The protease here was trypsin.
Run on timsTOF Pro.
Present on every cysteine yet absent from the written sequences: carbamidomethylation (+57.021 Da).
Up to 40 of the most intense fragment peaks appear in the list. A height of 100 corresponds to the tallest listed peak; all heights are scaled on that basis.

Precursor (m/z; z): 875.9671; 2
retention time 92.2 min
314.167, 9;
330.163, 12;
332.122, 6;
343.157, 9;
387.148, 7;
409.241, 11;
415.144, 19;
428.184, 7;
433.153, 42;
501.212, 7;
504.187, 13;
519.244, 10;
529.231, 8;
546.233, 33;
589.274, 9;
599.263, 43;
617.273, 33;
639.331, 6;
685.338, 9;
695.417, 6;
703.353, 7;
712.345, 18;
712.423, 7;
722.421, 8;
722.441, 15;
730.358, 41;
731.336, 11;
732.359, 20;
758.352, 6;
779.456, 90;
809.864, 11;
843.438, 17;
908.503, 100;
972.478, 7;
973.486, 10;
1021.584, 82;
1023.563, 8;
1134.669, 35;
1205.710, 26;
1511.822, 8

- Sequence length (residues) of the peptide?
  Its length is 16 residues.

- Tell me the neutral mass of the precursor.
  The m/z less the proton mass (1.00728), all multiplied by 2, is 1749.920 Da.

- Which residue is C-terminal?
  Residue: lysine (K).

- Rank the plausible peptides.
  TDSEIALLEGLTVVYK (prob. 99%)

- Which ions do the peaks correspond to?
  314.167 [internal EIA], 330.163 [internal SEI], 409.241 [y(3)], 415.144 [b(4)-H2O], 433.153 [b(4)], 546.233 [b(5)], 589.274 [a(6)], 599.263 [b(6)-H2O], 617.273 [b(6)], 712.345 [b(7)-H2O], 722.441 [y(6)], 730.358 [b(7)], 779.456 [y(7)], 843.438 [b(8)], 908.503 [y(8)], 972.478 [b(9)], 1021.584 [y(9)], 1134.669 [y(10)], 1205.710 [y(11)]

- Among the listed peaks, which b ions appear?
  b4, b5, b6, b7, b8 and b9.

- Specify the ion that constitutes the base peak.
  For m/z 908.503, the assignment is y(8): the last 8 residues (EGLTVVYK), charge 1+.